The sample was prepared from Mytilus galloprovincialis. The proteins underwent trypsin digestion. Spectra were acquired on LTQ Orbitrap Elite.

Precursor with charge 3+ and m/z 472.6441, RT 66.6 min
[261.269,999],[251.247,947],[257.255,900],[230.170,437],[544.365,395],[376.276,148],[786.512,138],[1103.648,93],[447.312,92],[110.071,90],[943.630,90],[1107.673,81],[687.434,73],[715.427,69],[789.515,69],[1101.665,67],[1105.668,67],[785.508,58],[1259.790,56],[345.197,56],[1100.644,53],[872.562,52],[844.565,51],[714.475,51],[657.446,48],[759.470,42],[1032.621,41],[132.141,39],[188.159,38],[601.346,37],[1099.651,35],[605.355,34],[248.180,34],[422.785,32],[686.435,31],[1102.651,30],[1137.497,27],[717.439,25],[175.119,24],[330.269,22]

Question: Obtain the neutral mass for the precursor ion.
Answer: By the relation M = (m/z − 1.00728) × 3, M is 1414.910 Da.

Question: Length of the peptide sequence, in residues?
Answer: The peptide is 7 residues long.

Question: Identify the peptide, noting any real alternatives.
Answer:
- [TMT6plex]-DK[TMT6plex]GIPAK[TMT6plex], probability 99%

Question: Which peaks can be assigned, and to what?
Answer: 376.276 -> y1, 447.312 -> y2, 544.365 -> y3, 657.446 -> y4, 714.475 -> y5, 345.197 -> b1, 759.470 -> b3, 872.562 -> b4, 844.565 -> a4, 230.170 -> tag ion

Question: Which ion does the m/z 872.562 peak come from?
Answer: The identity of the m/z 872.562 peak is b4: the first 4 residues (DKGI), charge 1+.

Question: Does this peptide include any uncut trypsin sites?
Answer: After K2; 1 in total.

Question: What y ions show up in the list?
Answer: y1, y2, y3, y4 and y5.

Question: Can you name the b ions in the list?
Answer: b1, b3 and b4.